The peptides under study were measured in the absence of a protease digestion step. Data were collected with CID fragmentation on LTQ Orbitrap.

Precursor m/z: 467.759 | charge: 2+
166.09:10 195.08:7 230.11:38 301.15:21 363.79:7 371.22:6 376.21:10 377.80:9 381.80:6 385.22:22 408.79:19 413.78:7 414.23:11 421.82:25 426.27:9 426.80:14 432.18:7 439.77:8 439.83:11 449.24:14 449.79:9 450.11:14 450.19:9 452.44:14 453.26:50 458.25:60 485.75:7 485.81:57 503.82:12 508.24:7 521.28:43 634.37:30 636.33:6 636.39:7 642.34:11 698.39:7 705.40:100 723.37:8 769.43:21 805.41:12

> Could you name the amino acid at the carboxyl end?
Phenylalanine, F.

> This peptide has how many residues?
A total of 9 residues.

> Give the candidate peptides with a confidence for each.
TQALGRAAF (99%)

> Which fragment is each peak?
705.40 y7; 521.28 y5; 230.11 b2; 634.37 y6; 385.22 b8++; 769.43 b8; 301.15 b3; 414.23 b4; 376.21 b8-H2O++; 166.09 y1; 698.39 b7

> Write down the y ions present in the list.
y1, y5, y6 and y7.

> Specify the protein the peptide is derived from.
Galectin-3-binding protein (LGALS3BP, Q08380), residues 71 to 79.

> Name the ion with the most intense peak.
That peak, m/z 705.40, is y7: the last 7 residues (ALGRAAF), charge 1+.